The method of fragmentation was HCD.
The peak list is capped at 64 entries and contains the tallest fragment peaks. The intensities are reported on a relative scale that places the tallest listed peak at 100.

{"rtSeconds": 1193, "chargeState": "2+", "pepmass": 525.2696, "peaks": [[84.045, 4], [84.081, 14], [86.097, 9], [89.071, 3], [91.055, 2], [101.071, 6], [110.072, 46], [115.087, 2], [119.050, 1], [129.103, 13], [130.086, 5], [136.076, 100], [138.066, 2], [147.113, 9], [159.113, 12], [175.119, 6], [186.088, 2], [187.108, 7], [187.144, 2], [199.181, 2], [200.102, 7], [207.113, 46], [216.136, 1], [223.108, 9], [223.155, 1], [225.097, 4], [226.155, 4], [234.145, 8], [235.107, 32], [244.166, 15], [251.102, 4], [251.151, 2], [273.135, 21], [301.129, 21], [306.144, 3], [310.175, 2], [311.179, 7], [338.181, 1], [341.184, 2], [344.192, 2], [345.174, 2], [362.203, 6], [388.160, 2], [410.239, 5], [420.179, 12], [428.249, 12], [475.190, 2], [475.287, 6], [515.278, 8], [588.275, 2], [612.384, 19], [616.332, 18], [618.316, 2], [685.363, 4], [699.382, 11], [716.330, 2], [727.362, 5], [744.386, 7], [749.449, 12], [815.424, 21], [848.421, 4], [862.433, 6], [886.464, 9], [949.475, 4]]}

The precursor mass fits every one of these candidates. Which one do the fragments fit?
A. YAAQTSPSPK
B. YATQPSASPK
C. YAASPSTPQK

Answer: A
Number of matched b and y ions: 10 for A, 5 for B and 6 for C.

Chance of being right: 99%
Identified fragments: 136.08 (immonium Y), 207.11 (a_2), 235.11 (b_2), 815.42 (y_8), 616.33 (y_6), 244.17 (y_2), 84.08 (immonium K-NH3), 129.10 (y_1-H2O), 428.25 (y_4), 147.11 (y_1), 886.46 (y_9), 515.28 (y_5), 200.10 (AQ internal), 744.39 (y_7), 101.07 (immonium Q), 130.09 (y_1-NH3), 410.24 (y_4-H2O), 727.36 (y_7-NH3), 84.05 (immonium Q-NH3), 226.16 (y_2-H2O), 306.14 (b_3)